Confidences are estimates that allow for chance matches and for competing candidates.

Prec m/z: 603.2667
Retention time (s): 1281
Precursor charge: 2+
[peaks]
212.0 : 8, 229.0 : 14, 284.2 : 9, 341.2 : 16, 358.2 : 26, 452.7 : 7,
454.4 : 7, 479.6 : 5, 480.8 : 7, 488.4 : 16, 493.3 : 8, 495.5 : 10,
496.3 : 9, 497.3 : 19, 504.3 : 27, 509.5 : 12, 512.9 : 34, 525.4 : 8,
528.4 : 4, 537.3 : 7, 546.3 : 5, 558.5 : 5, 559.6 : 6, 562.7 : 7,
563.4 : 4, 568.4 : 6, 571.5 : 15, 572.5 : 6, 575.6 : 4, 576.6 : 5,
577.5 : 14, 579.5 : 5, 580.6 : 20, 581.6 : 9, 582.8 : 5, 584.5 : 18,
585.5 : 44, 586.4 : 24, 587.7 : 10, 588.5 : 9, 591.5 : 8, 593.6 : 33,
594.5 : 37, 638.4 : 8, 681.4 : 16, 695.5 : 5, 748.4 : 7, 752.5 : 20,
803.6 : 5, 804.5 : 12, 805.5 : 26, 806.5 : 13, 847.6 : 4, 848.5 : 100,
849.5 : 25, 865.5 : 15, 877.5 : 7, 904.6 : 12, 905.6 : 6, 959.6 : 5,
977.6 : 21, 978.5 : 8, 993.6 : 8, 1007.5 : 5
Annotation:
537.3 y4
638.4 y5
848.5 y7
977.6 y8
546.3 y9²⁺
229.0 b2
358.2 b3
568.4 b5
877.5 b8
512.9 b9²⁺
959.6 y8-H2O
212.0 b2-NH3
341.2 b3-NH3
1007.5 b9-NH3
594.5 precursor-H2O²⁺
849.5 y7 iso1
978.5 y8 iso1
Top hit: NNEPLTHAM(ox)Y
Posterior probability: 0.99
Other contenders: n/a
Formula: C51H76N14O18S
Precursor error: +0.5 ppm
Explained intensity: 38%
Source protein: ATP-dependent RNA helicase DHX30 (DHX30, Q7L2E3)
Protein positions: 321-330
Precursor neutral mass: 1204.519 Da
Termini: one end was not made by the enzyme

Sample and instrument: The sample under study is from Homo sapiens. Recorded for this sample: strain: HEK293T; material: cells; treatment: bait: MALAT1-targeting guide RNA; method: CARPID proximity labelling, LC-MS/MS. Protease for the digest: trypsin. Expect fragment mass errors of up to 0.5 m/z.